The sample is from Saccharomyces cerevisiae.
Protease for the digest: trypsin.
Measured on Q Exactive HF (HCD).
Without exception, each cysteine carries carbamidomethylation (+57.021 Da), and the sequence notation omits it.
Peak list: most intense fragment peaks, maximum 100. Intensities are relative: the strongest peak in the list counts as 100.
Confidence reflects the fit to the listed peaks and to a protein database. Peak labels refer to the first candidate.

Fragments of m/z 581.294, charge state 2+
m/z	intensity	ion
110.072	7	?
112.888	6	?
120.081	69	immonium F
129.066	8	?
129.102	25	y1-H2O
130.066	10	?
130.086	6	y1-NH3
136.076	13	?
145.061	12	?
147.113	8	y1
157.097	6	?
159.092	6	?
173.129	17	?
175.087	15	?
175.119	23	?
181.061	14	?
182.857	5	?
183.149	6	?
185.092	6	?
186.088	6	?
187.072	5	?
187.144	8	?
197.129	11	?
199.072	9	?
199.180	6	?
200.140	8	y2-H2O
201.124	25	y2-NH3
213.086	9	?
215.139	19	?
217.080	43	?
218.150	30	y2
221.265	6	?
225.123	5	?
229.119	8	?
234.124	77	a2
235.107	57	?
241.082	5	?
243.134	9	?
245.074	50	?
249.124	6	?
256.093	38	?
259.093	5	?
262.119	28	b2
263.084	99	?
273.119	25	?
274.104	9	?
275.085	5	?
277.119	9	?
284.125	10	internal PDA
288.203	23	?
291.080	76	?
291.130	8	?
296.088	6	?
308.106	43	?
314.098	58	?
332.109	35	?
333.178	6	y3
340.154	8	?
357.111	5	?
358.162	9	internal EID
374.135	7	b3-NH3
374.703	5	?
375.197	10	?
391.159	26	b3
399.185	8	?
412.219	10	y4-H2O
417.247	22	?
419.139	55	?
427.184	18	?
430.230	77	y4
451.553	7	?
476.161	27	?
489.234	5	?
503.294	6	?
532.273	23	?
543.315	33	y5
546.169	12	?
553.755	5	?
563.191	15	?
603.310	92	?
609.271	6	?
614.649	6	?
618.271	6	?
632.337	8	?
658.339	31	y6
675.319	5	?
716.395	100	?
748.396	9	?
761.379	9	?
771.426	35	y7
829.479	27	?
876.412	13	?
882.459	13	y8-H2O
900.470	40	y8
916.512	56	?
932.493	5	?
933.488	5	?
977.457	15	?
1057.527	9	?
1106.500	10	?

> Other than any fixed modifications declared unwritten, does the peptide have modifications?
No reportable modification.

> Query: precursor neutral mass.
With 1.00728 as the proton mass, (m/z − 1.00728) × 2 = 1160.573 Da.

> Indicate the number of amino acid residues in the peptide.
10 residues long.

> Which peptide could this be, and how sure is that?
NFEIDLPDAK
Assignment confidence: 0.99

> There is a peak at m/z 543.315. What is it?
The ion y5 gives the peak at m/z 543.315; it corresponds to the last 5 residues (LPDAK), charge 1+.

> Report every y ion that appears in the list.
y1, y2, y3, y4, y5, y6, y7 and y8.